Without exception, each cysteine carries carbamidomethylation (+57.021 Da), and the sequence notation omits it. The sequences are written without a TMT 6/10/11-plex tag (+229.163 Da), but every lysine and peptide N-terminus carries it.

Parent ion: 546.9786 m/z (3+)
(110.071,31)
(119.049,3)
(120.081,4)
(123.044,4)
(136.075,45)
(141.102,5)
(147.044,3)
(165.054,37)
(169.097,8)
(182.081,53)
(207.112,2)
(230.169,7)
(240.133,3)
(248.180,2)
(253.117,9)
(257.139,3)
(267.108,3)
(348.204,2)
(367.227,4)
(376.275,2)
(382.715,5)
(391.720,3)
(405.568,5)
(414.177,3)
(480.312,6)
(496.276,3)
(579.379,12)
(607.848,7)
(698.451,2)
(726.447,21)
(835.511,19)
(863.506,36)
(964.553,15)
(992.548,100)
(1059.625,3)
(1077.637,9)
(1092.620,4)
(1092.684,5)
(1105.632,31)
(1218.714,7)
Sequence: HLVFHEILPAAY 0.99
Modifications: only the fixed ones
Molecular formula: C77[13C]4H120N17[15N]O18
Error: +0.4 ppm
Protein's organism: Nematostella vectensis
Residues the ladder does not order: P9-A10
Identified fragments:
(110.071,31) H immonium
(119.049,3) none
(120.081,4) F immonium
(123.044,4) none
(136.075,45) Y immonium
(141.102,5) internal PA-CO
(147.044,3) none
(165.054,37) none
(169.097,8) internal PA
(182.081,53) y1
(207.112,2) none
(230.169,7) cleaved tag
(240.133,3) internal PAA
(248.180,2) none
(253.117,9) y2
(257.139,3) none
(267.108,3) internal HE
(348.204,2) none
(367.227,4) b1
(376.275,2) none
(382.715,5) none
(391.720,3) none
(405.568,5) none
(414.177,3) internal FHE
(480.312,6) b2
(496.276,3) none
(579.379,12) b3
(607.848,7) none
(698.451,2) a4
(726.447,21) b4
(835.511,19) a5
(863.506,36) b5
(964.553,15) a6
(992.548,100) b6
(1059.625,3) none
(1077.637,9) a7
(1092.620,4) none
(1092.684,5) none
(1105.632,31) b7
(1218.714,7) b8

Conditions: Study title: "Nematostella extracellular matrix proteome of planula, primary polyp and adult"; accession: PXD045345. The biological source of the sample is Nematostella vectensis. Sample conditions: material: decellularized mesoglea (extracellular matrix). The protein sample was treated with trypsin for digestion. What were the spectra measured on? Q Exactive.